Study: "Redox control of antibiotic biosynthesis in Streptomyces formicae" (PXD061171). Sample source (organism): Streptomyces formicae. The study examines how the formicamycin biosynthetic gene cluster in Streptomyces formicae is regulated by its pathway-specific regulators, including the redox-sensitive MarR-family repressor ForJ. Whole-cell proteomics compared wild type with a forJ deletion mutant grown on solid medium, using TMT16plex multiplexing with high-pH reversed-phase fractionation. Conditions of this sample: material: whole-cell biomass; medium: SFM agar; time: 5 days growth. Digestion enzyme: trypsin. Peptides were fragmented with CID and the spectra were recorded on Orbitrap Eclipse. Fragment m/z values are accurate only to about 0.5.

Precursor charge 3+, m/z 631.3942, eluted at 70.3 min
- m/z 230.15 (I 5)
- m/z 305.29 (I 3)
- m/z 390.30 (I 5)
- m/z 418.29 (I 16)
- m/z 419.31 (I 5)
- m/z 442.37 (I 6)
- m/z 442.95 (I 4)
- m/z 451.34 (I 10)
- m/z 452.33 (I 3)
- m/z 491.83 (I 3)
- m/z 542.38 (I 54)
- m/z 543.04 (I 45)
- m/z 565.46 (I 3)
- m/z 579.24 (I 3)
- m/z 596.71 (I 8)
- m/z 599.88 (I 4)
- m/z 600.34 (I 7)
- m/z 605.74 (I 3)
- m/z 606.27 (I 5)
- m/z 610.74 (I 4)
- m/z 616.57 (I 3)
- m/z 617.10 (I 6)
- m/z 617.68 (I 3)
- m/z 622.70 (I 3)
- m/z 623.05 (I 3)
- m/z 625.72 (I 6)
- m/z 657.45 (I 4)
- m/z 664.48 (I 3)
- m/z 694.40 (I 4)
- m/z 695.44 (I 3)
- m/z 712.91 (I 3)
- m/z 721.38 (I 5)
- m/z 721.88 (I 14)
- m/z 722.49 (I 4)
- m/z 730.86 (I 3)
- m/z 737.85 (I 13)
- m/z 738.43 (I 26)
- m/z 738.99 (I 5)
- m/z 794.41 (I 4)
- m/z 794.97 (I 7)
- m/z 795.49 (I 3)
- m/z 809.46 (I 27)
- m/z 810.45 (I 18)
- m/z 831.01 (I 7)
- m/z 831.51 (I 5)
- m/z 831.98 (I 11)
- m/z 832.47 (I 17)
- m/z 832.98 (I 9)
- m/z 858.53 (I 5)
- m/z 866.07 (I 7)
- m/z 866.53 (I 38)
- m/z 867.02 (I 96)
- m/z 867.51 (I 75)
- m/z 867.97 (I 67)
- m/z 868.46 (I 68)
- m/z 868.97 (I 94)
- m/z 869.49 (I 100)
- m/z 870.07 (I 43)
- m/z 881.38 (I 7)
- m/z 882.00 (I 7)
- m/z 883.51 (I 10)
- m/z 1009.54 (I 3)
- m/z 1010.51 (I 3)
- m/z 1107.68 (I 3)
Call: [TMTpro]-IFEDTVK[TMTpro]K[TMTpro] - secure, 99%
Molecular formula: C69[13C]21H149N13[15N]6O23 | Precursor error: +0.4 ppm | Bond coverage: 6 of 7 | Source protein: Vanadium chloroperoxidase (KY5_2585c, A0A291Q7Z3) | Position in protein: 52-59 | Species: Streptomyces formicae | Neutral mass: 1891.161 Da | Stretches of unproven order: T5-V6
Annotated peaks:
- a1, 390.30
- b1, 418.29
- b1 iso1, 419.31
- y1, 451.34
- y1 iso1, 452.33
- y4++, 542.38
- b2, 565.46
- y5++, 599.88
- y6++, 664.48
- b3, 694.40
- b3 iso1, 695.44
- b7++, 721.88
- y7++, 738.43
- b4, 809.46
- y2, 883.51
- b6, 1009.54